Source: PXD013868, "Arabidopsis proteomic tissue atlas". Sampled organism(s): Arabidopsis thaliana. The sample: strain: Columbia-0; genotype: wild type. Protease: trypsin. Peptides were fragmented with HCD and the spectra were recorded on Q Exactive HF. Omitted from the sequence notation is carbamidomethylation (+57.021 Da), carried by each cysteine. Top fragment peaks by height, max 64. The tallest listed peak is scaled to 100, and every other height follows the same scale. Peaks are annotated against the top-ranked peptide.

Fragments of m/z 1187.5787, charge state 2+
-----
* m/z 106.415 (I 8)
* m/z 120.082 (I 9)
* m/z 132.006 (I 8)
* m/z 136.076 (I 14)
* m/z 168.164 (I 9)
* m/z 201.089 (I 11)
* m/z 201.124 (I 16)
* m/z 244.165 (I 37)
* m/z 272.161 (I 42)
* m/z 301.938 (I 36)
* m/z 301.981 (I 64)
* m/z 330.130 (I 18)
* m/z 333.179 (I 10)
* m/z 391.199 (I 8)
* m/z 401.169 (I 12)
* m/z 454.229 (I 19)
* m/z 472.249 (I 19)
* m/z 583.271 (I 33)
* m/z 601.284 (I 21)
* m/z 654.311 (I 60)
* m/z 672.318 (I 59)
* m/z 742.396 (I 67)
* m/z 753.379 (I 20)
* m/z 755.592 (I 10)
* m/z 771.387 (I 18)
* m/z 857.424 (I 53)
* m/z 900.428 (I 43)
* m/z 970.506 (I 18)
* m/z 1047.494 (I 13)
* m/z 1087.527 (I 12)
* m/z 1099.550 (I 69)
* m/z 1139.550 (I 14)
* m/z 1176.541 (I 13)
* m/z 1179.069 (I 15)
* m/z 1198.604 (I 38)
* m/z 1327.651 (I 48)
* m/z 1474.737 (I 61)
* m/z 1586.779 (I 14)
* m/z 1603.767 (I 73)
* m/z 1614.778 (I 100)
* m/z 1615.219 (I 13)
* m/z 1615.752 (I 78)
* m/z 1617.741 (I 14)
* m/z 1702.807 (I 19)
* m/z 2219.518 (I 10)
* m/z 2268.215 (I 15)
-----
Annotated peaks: y2 = 244.165; y6 = 742.396; y7 = 857.424; y8 = 970.506; y9 = 1099.550; y10 = 1198.604; y11 = 1327.651; y12 = 1474.737; y13 = 1603.767; y19^2 = 1087.527; b2 = 201.124; b3 = 272.161; b6 = 601.284; b7 = 672.318; b8 = 771.387; b9 = 900.428; b10 = 1047.494; b11 = 1176.541; b5-H2O = 454.229; b6-H2O = 583.271; b7-H2O = 654.311; b8-H2O = 753.379; b15-H2O = 1614.778; parent-NH3^2 = 1179.069; internal-AE = 201.089; internal-AEE = 330.130; internal-AAEE = 401.169; imm. F = 120.082
Candidates, best first:
  SLAAEEAVEFEVEIDNNNRPK (confidence 99%)
Monoisotopic mass: 2373.1448 Da
Bond coverage: 13 of 20
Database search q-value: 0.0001
Residues the ladder does not order: S1-L2, A4-E6, N16-R19, P20-K21